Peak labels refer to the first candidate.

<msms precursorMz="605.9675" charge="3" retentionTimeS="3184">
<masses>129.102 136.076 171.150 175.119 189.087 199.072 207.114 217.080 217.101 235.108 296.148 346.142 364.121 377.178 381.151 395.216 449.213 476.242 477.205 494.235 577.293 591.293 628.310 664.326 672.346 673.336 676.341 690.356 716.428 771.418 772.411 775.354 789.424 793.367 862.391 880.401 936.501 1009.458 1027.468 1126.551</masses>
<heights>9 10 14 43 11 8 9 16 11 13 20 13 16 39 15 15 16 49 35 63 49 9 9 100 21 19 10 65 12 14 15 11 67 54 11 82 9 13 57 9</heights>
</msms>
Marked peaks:
mz,ion
175.119,y1
377.178,y3
476.242,y4
577.293,y5
664.326,y6
793.367,y7
880.401,y8
1027.468,y9
381.151,b3
494.235,b4
591.293,b5
296.148,b5 2+
690.356,b6
789.424,b7
395.216,b7 2+
936.501,b8
775.354,y7-H2O
862.391,y8-H2O
1009.458,y9-H2O
364.121,b3-NH3
477.205,b4-NH3
672.346,b6-H2O
673.336,b6-NH3
771.418,b7-H2O
189.087,int ST
199.072,int SE-H2O
207.114,int FS-CO
217.080,int SE
235.108,int FS
Candidate: QHDIPVVFSESTVSDR
Posterior probability: 0.99
Modified residues: none | Precursor mass error: +0.4 ppm | Share of listed intensity explained: 88% | Cleavages seen: 12 of 15 | Species: Paracoccus denitrificans | Order taken from the database: Q1-D3, S14-D15

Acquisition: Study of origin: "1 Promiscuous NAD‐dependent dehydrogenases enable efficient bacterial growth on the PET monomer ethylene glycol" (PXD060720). In terms of species, the sample is from Paracoccus denitrificans SD1. Experimental condition: material: cells. The enzyme used for digestion was trypsin. Acquired on Orbitrap Exploris 480 with HCD.